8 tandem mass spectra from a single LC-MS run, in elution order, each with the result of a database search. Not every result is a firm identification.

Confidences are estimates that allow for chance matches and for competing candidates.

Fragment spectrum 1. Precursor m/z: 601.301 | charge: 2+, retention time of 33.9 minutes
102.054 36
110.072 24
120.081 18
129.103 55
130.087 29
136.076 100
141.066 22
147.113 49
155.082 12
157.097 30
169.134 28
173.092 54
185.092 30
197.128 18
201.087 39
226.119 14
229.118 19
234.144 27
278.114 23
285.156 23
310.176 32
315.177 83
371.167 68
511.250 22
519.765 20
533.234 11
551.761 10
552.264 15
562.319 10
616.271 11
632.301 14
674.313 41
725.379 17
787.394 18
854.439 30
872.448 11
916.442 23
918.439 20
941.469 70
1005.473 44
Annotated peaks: imm. E at 102.054, y1-H2O at 129.103, y1-NH3 at 130.087, imm. Y at 136.076, y1 at 147.113, y2 at 234.144, int. YGG at 278.114, b3 at 285.156, y5 at 511.250, y6 at 674.313, y7 at 787.394, y8 at 916.442
Match: NAVEIYGGYSK picked at isotope +1
Confidence: very strong
Order not fixed by the main ion series: N1-V3, G7-Y9

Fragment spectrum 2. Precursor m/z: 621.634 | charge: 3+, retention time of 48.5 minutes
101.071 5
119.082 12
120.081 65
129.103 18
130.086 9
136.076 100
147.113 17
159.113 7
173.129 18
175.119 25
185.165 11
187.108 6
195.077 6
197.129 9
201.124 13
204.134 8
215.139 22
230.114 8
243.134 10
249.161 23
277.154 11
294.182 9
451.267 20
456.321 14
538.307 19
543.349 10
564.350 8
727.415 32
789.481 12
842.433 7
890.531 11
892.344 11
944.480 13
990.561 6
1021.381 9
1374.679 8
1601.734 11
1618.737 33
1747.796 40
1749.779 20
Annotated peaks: imm. F at 120.081, imm. Y at 136.076, y1 at 175.119, a2 at 215.139, b2 at 243.134, int. YI-CO at 249.161, int. YI at 277.154, y3 at 451.267, y4 at 564.350, y5 at 727.415, y6 at 842.433, y10 at 1374.679, y12-NH3 at 1601.734, y12 at 1618.737, y13 at 1747.796
Match: IEEDRDNFDYIYLR picked at isotope +2
Confidence: very strong
Order not fixed by the main ion series: E3-D4, R5-F8, Y12-L13

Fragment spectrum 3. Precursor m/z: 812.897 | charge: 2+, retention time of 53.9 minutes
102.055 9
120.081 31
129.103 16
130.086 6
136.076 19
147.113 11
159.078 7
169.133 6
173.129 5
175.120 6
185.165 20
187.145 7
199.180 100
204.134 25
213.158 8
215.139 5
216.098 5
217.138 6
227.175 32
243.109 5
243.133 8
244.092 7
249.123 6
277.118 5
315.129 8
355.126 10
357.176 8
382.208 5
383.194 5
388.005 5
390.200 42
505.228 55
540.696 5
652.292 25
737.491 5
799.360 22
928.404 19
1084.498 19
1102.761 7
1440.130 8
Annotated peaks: imm. E at 102.055, imm. F at 120.081, y1-H2O at 129.103, y1-NH3 at 130.086, y1 at 147.113, a2 at 199.180, y2 at 204.134, int. IE-CO at 215.139, int. EN-CO at 216.098, b2 at 227.175, int. NAG at 243.109, int. IE at 243.133, int. EN at 244.092, int. EF-CO at 249.123, int. EF at 277.118, int. ENA at 315.129, int. IEN at 357.176, y4 at 390.200, y5 at 505.228, y6 at 652.292, y7 at 799.360, y8 at 928.404, y10 at 1084.498
Match: LIENAGVEFFN[Deamidated]GEGK
Confidence: very strong
Order not fixed by the main ion series: E3-A5, G6-V7, G12-E13

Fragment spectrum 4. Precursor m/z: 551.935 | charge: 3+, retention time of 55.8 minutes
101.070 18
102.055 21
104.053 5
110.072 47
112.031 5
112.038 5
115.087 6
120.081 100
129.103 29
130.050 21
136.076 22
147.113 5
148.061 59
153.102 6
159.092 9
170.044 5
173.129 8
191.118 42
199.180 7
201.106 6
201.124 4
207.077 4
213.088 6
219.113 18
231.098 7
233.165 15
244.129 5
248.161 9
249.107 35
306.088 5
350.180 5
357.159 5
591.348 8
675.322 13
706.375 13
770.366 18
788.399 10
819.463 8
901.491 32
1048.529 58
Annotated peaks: imm. Q at 101.070, imm. E at 102.055, imm. M at 104.053, imm. H at 110.072, imm. F at 120.081, y1-H2O at 130.050, y1 at 148.061, y2-H2O at 231.098, b2 at 244.129, y2 at 249.107, int. PMQ at 357.159, b5 at 675.322, b6 at 788.399, b7 at 901.491, b8 at 1048.529
Match: KDFFHIIM[Oxidation]PMQTE picked at isotope +1
Confidence: very strong
Order not fixed by the main ion series: K1-D2, F3-H5, P9-Q11

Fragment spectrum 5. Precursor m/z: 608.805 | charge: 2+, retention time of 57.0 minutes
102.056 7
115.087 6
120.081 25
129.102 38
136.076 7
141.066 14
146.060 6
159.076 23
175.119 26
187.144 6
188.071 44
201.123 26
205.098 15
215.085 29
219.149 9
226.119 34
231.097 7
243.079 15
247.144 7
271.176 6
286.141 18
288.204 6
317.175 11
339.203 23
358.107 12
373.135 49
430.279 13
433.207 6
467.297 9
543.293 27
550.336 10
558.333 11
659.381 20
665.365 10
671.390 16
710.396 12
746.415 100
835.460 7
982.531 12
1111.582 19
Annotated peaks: y1 at 175.119, a2 at 215.085, b2 at 243.079, y2-NH3 at 271.176, y2 at 288.204, b3 at 358.107, y4 at 430.279, y5 at 558.333, y6 at 659.381, y7 at 746.415
Match: C[Pyro-carbamidomethyl]VDISTQAAIR
Confidence: very weak
Other possibilities: C[Pyro-carbamidomethyl]VDISTQAALR (very weak)

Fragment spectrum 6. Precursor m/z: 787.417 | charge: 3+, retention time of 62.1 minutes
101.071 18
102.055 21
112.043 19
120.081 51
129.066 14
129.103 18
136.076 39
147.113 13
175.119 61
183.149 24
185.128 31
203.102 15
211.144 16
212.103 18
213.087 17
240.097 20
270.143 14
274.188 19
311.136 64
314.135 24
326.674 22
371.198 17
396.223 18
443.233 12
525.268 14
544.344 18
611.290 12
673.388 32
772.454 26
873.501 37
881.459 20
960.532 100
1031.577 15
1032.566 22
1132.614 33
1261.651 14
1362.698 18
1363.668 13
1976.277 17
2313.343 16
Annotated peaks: a1 at 101.071, imm. E at 102.055, y1 at 175.119, int. AL at 185.128, b2-NH3 at 240.097, b3-NH3 at 311.136, b5-NH3 at 525.268, y4 at 544.344, y5 at 673.388, y6 at 772.454, y7 at 873.501, y8 at 960.532, y9 at 1031.577, y10 at 1132.614, y11 at 1261.651, y12 at 1362.698
Match: QQALTQAASVTETASTVEE[Methyl]IIR
Confidence: very weak

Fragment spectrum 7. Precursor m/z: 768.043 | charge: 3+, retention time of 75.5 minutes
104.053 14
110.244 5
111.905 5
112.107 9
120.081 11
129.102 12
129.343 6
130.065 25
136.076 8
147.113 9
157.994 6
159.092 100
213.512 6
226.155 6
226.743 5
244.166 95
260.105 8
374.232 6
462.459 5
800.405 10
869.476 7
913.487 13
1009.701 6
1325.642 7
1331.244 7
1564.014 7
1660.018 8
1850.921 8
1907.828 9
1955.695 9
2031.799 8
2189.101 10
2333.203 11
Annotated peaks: imm. M at 104.053, y1-H2O at 129.102, y1 at 147.113, imm. W at 159.092, y2-H2O at 226.155, y2 at 244.166, b2 at 260.105, y8 at 800.405, y9 at 913.487
Match: MQDDITDGVNWLIAEGIADPK picked at isotope +1
Confidence: strong
Order not fixed by the main ion series: M1-Q2, D3-L12, A14-D19

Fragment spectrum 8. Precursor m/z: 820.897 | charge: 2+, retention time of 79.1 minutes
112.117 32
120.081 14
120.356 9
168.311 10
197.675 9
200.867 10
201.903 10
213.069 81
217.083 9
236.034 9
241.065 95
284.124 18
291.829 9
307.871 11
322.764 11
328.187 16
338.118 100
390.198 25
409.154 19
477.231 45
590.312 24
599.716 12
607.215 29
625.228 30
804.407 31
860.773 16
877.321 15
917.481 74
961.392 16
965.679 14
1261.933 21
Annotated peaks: a2 at 213.069, int. DT at 217.083, b2 at 241.065, int. PAD at 284.124, int. VID at 328.187, b3 at 338.118, y4 at 390.198, b4 at 409.154, y5 at 477.231, y6 at 590.312, b6-H2O at 607.215, b6 at 625.228, y8 at 804.407, y9 at 917.481
Match: C[Pyro-carbamidomethyl]PPADTVIDVLSGGEK
Confidence: moderate

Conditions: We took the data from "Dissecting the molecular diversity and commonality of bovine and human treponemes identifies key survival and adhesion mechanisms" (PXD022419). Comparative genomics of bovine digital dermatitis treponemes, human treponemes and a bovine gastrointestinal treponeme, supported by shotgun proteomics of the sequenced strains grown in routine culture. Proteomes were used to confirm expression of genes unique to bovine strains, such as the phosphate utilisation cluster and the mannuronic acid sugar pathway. Sample details: organism: Treponema pedis; material: cell pellet. Proteolysis was carried out with trypsin. Measurements were performed with Q Exactive as the instrument.